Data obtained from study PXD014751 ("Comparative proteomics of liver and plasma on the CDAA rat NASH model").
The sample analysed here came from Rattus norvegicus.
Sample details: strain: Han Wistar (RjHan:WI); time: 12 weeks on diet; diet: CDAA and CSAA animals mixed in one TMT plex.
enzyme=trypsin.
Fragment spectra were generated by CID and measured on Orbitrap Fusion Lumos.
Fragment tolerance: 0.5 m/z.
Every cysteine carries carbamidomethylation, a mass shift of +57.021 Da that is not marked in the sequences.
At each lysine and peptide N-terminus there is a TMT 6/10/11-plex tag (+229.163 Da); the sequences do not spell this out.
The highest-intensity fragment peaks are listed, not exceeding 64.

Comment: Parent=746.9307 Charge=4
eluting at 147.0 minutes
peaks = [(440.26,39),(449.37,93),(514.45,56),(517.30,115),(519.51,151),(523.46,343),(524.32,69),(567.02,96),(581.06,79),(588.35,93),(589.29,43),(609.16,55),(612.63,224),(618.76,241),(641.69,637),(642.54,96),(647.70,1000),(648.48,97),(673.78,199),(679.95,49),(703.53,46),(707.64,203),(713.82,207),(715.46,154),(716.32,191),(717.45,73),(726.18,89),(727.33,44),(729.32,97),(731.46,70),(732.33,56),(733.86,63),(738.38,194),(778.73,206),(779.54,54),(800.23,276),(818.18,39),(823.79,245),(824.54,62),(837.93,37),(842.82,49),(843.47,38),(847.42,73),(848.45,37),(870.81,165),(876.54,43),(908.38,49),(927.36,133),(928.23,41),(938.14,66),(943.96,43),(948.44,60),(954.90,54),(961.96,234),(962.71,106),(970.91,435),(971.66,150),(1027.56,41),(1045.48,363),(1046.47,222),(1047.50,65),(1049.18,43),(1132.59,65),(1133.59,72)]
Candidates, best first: {"SLPPHQKVPLPSLSPTMQAGTIAR": "99%"}
Mods: only the fixed ones
Molecular formula: C128[13C]8H228N34[15N]2O36S
Calculated mass: 2983.7047 Da
Mass error: -3.7 ppm
Explained intensity: 47%
Backbone bonds with an ion: 9 of 23
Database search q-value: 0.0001
From protein: Dihydrolipoyllysine-residue acetyltransferase component of pyruvate dehydrogenase complex, mitochondrial (Dlat, P08461)
Precursor neutral mass: 2983.694 Da
Specificity: one end was not made by the enzyme
Residues whose order the peaks leave open: S1-L10, P11-S12, G20-R24
Fragment ions:
ion	m/z
y_5	517.30
y_6	588.35
y_7	716.32
y_8	847.42
y_9	948.44
y_10	1045.48
y_10++	523.46
y_11	1132.59
y_11++	567.02
y_14++	715.46
b_10++	778.73
b_12++	870.81
b_13++	927.36
b_14++	970.91
b_14+++	647.70
b_19+++	823.79
y_10-H2O	1027.56
y_6 iso1	589.29
y_7 iso1	717.45
y_8 iso1	848.45
y_10 iso1	1046.47